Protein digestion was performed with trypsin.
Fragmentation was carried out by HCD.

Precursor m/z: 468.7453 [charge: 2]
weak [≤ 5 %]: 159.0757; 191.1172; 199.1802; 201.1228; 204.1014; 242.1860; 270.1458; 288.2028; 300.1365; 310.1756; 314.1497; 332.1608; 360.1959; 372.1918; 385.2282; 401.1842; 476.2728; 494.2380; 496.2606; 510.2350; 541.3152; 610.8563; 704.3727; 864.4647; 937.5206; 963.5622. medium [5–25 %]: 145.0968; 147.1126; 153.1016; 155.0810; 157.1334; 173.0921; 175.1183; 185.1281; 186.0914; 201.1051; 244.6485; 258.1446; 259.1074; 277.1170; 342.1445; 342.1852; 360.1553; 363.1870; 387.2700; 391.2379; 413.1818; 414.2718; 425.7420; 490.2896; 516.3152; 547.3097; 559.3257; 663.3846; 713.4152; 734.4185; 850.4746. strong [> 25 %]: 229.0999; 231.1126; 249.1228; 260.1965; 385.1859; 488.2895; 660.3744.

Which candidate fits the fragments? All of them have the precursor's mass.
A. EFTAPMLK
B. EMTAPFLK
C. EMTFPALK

A, which is EFTAPMLK. Compare the matched b and y ions: 8 for A, 2 for B and 2 for C.

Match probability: 0.99
Annotated peaks:
145.0968	TA-CO internal
147.1126	y1
155.0810	TA-H2O internal
173.0921	TA internal
201.1051	PM-CO internal
229.0999	PM internal
242.1860	y2-H2O
244.6485	y4^2
249.1228	a2
259.1074	b2-H2O
260.1965	y2
270.1458	TAP internal
277.1170	b2
300.1365	APM internal
342.1852	PML internal
360.1553	b3-H2O
391.2379	y3
401.1842	TAPM internal
488.2895	y4
559.3257	y5
660.3744	y6
Another precursor seems to contribute: EAAFEVLR (2+), giving y1 175.1183, y2 288.2028, y3 387.2700, y4 516.3152, y5 663.3846, y6 734.4185